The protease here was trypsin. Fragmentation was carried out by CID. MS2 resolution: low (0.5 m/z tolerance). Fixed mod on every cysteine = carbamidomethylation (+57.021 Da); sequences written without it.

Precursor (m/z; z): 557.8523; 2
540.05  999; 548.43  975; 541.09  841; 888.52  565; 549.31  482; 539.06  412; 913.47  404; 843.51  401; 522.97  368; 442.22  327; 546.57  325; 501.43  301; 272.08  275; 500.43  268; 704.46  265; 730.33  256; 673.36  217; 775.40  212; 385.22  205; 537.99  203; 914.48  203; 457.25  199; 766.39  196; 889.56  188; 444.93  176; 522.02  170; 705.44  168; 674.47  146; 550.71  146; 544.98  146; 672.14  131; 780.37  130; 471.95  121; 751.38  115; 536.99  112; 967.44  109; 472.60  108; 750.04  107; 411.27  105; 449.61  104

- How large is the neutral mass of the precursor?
  Take the m/z, subtract 1.00728, multiply what remains by 2, and you get 1113.690 Da.

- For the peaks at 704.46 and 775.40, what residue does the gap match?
  Observed 70.94, residue mass 71.04, matched to alanine (A).

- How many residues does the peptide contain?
  10 residues in total.

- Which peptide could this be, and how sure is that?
  ILLAYVGIPR
Confidence: 0.99
Other possibilities: n/a

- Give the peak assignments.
  888.52 → y8
843.51 → b8
442.22 → y4
501.43 → y9++
272.08 → y2
704.46 → y6
730.33 → b7
673.36 → b6
775.40 → y7
385.22 → y3
889.56 → y8 iso1
444.93 → y8++
411.27 → b4

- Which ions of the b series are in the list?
  b4, b6, b7 and b8.

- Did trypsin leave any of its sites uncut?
  No.